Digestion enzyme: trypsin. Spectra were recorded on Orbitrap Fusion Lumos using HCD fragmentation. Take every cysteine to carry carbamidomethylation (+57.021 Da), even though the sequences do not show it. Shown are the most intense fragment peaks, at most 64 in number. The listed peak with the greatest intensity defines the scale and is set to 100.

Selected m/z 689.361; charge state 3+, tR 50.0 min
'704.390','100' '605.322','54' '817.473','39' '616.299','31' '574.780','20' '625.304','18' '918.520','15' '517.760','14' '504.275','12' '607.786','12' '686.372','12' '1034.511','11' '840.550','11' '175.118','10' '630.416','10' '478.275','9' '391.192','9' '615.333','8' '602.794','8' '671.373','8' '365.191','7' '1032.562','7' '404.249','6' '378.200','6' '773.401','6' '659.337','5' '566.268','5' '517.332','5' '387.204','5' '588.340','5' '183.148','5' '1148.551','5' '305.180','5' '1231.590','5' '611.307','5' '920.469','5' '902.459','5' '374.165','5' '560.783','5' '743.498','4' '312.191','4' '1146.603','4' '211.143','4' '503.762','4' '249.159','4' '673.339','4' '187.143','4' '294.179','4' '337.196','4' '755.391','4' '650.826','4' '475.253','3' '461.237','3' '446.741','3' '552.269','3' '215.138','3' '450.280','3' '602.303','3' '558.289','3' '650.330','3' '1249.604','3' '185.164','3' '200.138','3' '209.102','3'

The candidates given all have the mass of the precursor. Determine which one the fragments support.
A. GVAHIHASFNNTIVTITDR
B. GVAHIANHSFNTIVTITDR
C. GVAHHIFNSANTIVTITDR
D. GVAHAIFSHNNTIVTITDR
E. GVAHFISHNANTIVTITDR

Candidate A: GVAHIHASFNNTIVTITDR.

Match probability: 0.99
Ion assignments:
y1 175.118
TI-CO internal 187.143
a3 200.138
AH internal 209.102
TI internal 215.138
a4 337.196
b4 365.191
y3-NH3 374.165
b8-H2O++ 378.200
b8++ 387.204
y3 391.192
a5 450.280
b5 478.275
y4 504.275
b10++ 517.760
b11-NH3++ 566.268
b11++ 574.780
y5 605.322
b6 615.333
b12-H2O++ 616.299
b12++ 625.304
b13-NH3++ 673.339
b7 686.372
y6 704.390
b8-H2O 755.391
b8 773.401
y7 817.473
b9-H2O 902.459
y8 918.520
b9 920.469
y9 1032.562
b10 1034.511
y10 1146.603
b11 1148.551
b12-H2O 1231.590
b12 1249.604